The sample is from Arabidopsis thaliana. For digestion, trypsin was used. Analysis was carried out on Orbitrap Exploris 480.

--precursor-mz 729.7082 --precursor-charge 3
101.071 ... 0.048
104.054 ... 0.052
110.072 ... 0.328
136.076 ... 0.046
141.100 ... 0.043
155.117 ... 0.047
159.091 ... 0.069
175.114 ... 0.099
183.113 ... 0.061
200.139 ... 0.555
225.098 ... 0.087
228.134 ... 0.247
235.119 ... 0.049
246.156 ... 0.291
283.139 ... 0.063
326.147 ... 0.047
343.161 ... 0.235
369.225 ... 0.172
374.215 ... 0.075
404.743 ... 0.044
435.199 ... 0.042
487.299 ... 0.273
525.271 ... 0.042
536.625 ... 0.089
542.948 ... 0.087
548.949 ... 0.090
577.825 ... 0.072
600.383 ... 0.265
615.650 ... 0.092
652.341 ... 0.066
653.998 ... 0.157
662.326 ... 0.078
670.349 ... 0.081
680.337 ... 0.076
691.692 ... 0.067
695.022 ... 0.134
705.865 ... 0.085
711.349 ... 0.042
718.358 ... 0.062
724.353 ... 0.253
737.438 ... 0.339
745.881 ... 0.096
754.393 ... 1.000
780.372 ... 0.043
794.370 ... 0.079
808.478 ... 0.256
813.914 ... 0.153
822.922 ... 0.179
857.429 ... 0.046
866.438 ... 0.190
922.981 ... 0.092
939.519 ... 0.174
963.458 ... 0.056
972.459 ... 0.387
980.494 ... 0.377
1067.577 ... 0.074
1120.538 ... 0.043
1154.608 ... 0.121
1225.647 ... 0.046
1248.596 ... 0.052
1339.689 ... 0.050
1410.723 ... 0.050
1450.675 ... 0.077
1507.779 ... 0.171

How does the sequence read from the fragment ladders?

For precursor m/z 729.7082 and charge 3+: neutral mass 2186.103 Da.

y ladder, starting at 19.018 for water plus a proton, read from the C-terminus:
y2 246.156: +227.138 = possibly A + R, or L/I + N, or Q + V
y3 374.215: +128.059 = Q
y4 487.299: +113.084 = L/I
y5 600.383: +113.084 = L/I
y6 737.438: +137.055 = H
y7 808.478: +71.040 = A
y8 939.519: +131.041 = M
y9 1067.577: +128.058 = Q
y10 1154.608: +87.031 = S
y11 1225.647: +71.039 = A
y12 1339.689: +114.042 = N
y13 1410.723: +71.034 = A
y14 1507.779: +97.056 = P
Spacing between the final y ion and MH+: 679.33 = residues not identified by this step

b series | from N-terminus | start H+ (1.007):
b2 228.134: +227.127 = possibly A + R, or L/I + N, or Q + V
b3 343.161: +115.027 = D
b? 680.337: +337.176 = residues not identified by this step
b? 1120.538: +440.201 = residues not identified by this step
b? 1248.596: +128.058 = Q
b? 1450.675: +202.079 = possibly A + M, or C + V, or T + T

Result: [227.127]D[337.176]PANASQMAHLLQ[227.138], incomplete where a mass is shown. I and L are not distinguished.

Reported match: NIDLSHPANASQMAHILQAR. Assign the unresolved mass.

The gap of 227.127 is NI, calculated 227.127.
The gap of 337.176 is LSH, calculated 337.175.
The gap of 227.138 is AR, calculated 227.138.
Whole peptide: calculated 2186.101 Da, measured 2186.103.

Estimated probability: 99%
What each peak is:
- 246.156: y2
- 374.215: y3
- 487.299: y4
- 600.383: y5
- 737.438: y6
- 369.225: y6 2+
- 808.478: y7
- 404.743: y7 2+
- 939.519: y8
- 1067.577: y9
- 1154.608: y10
- 1225.647: y11
- 1339.689: y12
- 670.349: y12 2+
- 1410.723: y13
- 705.865: y13 2+
- 1507.779: y14
- 754.393: y14 2+
- 822.922: y15 2+
- 866.438: y16 2+
- 922.981: y17 2+
- 980.494: y18 2+
- 653.998: y18 3+
- 691.692: y19 3+
- 228.134: b2
- 343.161: b3
- 680.337: b6
- 1120.538: b11
- 1248.596: b12
- 1450.675: b14
- 794.370: b15 2+
- 745.881: y14-NH3 2+
- 813.914: y15-H2O 2+
- 857.429: y16-H2O 2+
- 525.271: b5-H2O
- 662.326: b6-H2O
- 200.139: a2
- 652.341: a6
- 225.098: internal SH
- 235.119: internal HP
- 283.139: internal PAN
- 101.071: Imm-Q
- 104.054: Imm-M
- 110.072: Imm-H